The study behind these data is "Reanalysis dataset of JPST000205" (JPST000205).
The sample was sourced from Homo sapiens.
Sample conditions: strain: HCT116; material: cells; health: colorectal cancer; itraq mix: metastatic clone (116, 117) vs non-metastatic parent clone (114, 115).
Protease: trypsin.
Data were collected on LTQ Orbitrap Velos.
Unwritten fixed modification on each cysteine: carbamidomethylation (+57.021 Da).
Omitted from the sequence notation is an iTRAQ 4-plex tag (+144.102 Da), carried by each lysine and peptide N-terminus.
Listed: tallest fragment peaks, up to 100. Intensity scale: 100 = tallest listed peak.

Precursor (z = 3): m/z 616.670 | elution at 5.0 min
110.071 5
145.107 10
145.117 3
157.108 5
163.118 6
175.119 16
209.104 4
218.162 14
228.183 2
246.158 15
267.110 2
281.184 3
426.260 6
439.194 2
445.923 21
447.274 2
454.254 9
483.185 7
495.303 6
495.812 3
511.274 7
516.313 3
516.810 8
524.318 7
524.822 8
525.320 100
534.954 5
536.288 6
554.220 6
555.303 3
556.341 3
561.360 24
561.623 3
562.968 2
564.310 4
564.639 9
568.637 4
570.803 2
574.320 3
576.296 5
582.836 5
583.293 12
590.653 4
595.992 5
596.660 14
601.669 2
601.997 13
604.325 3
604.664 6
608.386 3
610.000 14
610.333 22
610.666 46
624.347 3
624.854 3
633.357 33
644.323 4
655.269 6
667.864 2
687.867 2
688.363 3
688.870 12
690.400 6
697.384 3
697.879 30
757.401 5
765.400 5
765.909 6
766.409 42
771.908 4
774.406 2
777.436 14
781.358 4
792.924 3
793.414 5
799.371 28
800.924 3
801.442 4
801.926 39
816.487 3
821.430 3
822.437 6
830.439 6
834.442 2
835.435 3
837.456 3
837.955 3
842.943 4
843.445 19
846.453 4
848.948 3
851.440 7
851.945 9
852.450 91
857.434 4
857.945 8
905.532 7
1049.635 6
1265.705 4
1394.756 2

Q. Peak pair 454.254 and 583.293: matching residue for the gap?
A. The gap equals 129.039 and corresponds to glutamate (E), which has a residue mass of 129.043.

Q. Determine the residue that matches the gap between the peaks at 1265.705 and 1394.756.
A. The gap equals 129.051 and corresponds to glutamate (E), which has a residue mass of 129.043.

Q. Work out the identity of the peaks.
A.
y1 175.119
y4 561.360
y4 2+ 281.184
y5 690.400
y6 777.436
y7 1049.635
y7 2+ 525.320
y8 2+ 582.836
y9 1265.705
y9 2+ 633.357
y10 1394.756
y10 2+ 697.879
y11 2+ 766.409
y11 3+ 511.274
y12 2+ 801.926
y12 3+ 534.954
b1 246.158
b3 454.254
b4 583.293
b6 799.371
b7 2+ 536.288
b9 2+ 644.323
y1-H2O 157.108
y7-H2O 2+ 516.313
y7-NH3 2+ 516.810
y8-NH3 2+ 574.320
y9-H2O 2+ 624.347
y10-H2O 2+ 688.870
y11-H2O 2+ 757.401
y12-H2O 2+ 792.924
y12-NH3 2+ 793.414
b6-H2O 781.358
b8-H2O 2+ 570.803
a1 218.162
a3 426.260
a4 555.303
precursor-H2O 3+ 610.666
int(AH) 209.104
int(HE) 267.110
int(AHET) 439.194
int(HETD) 483.185
imm H 110.071
cleaved tag 145.107
y9-H2O 2+ M+1 624.854

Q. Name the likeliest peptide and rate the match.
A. TAHETDKSEGGKR
Confidence: 0.99